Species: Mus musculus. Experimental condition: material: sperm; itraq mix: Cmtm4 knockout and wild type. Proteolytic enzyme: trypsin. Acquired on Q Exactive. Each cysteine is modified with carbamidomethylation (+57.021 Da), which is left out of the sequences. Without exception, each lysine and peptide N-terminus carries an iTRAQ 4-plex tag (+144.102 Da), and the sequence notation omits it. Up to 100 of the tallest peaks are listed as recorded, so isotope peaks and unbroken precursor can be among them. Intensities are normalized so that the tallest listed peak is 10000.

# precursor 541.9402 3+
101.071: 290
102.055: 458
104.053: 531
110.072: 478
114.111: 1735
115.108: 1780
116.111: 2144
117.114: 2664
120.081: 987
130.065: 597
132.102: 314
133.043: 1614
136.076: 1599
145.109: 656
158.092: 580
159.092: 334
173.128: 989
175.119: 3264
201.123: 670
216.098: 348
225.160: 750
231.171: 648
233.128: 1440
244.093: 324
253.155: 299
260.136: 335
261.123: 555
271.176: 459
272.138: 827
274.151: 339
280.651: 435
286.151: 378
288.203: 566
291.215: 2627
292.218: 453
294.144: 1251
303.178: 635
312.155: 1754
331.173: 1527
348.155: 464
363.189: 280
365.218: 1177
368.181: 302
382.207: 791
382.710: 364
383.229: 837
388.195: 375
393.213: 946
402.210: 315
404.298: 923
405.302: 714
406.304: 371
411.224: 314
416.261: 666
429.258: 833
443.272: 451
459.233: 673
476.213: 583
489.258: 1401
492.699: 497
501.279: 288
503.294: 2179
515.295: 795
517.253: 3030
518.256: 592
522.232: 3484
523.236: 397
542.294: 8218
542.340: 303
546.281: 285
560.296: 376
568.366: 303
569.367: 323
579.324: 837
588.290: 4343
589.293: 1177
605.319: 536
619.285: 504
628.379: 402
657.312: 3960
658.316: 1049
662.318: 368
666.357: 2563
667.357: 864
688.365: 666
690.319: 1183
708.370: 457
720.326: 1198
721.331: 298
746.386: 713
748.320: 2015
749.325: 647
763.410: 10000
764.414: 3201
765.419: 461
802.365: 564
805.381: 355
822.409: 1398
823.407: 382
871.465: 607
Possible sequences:
1. GEWACIPYSQLR	99%
Chemical formula: C70[13C]3H110N19[15N]O20S | Calculated monoisotopic mass: 1622.7997 Da | Intensity explained: 54% | Bonds covered: 10 of 11 | From protein: Fibronectin (Fn1, P11276) | Protein positions: 504-515 | Neutral mass: 1622.799 Da | Residues whose order the peaks leave open: G1-E2
Peak labels:
101.071 → Q immonium
102.055 → E immonium
114.111 → tag reporter
115.108 → tag reporter
116.111 → tag reporter
117.114 → tag reporter
133.043 → C(cam) immonium
136.076 → Y immonium
145.109 → cleaved tag
158.092 → y(1)-NH3
159.092 → W immonium
175.119 → y(1)
216.098 → internal SQ
233.128 → internal PY-CO
261.123 → internal PY
271.176 → y(2)-NH3
288.203 → y(2)
303.178 → a(2)
331.173 → b(2)
348.155 → internal PYS
382.207 → y(6)^2
382.710 → y(6)^2 iso1
416.261 → y(3)
476.213 → internal PYSQ
489.258 → a(3)
503.294 → y(4)
517.253 → b(3)
518.256 → b(3) iso1
560.296 → a(4)
588.290 → b(4)
589.293 → b(4) iso1
666.357 → y(5)
667.357 → y(5) iso1
720.326 → a(5)
721.331 → a(5) iso1
746.386 → y(6)-NH3
748.320 → b(5)
749.325 → b(5) iso1
763.410 → y(6)
764.414 → y(6) iso1
765.419 → y(6) iso2